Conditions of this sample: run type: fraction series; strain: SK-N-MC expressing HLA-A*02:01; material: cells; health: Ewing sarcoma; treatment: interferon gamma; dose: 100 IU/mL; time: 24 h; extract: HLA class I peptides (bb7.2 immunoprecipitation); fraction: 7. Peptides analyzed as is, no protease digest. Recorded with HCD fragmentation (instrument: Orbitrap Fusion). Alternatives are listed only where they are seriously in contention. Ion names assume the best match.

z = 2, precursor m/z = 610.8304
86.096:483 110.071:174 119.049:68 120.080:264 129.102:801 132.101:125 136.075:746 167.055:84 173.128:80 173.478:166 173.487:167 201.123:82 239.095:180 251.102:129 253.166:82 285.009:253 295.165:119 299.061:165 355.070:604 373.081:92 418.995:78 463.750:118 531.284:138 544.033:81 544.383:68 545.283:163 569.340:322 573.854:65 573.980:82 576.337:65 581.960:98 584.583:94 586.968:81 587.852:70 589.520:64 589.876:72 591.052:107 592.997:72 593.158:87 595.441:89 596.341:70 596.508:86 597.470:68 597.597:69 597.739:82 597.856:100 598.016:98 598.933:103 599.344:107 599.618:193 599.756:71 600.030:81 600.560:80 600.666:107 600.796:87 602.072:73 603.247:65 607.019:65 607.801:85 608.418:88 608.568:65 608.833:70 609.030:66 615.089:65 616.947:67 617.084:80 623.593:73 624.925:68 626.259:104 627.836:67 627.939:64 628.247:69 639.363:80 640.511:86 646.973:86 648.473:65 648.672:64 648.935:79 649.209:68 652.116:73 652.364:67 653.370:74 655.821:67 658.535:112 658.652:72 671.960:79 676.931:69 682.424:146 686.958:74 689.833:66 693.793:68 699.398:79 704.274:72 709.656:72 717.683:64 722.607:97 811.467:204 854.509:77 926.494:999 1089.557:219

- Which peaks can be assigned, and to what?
  132.101 y1 +L | 295.165 y2 +Y | 569.340 b5 | 682.424 b6 +L | 811.467 b7 +E | 926.494 b8 +D | 463.750 b8(2+) | 1089.557 b9 +Y | 545.283 b9(2+) | 253.166 b2-NH3 | 86.096 immonium L/I | 136.075 immonium Y

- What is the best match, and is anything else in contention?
  * RILADLEDYL (prob. 98%)